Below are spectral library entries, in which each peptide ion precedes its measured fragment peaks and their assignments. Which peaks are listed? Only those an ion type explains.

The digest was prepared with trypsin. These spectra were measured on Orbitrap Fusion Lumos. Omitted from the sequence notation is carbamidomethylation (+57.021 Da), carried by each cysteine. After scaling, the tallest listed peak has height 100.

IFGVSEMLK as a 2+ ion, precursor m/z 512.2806
120.08 42 immonium F
129.10 5 y1-H2O
130.09 2 y1-NH3
147.11 7 y1
157.10 2 GV internal
177.10 3 FG-CO internal
205.10 4 FG internal
217.08 6 SE internal
233.16 56 a2
244.13 2 GVS internal
260.20 11 y2
261.16 12 b2
318.18 7 b3
348.12 13 SEM internal
373.17 9 GVSE internal
391.24 13 y3
461.21 3 SEML internal
520.28 7 y4
589.30 4 y5-H2O
607.31 26 y5
706.38 10 y6
763.40 100 y7
910.47 56 y8
Confidence in the match: 99%

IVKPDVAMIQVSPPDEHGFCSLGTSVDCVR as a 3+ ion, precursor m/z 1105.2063
175.12 6 y1
185.16 9 a2
213.09 9 PD internal
228.17 6 VK internal
242.15 5 IQ internal
312.16 18 PDV internal
383.19 18 PDVA internal
434.22 22 y3
514.23 20 PDVAM internal
576.24 4 PPDEH internal
627.32 6 PDVAMI internal
648.31 4 y5
735.34 9 y6
836.39 5 y7
893.41 20 y8
1006.50 9 y9
1007.93 5 y18-H2O²⁺
1016.95 8 y18²⁺
1093.53 14 y10
1165.02 4 y21-H2O²⁺
1253.56 20 y11
1400.63 9 y12
1457.65 57 y13
1594.71 36 y14
1723.75 25 y15
1838.79 6 y16
1935.84 32 y17
2032.88 100 y18
2119.93 25 y19
Confidence in the match: 99%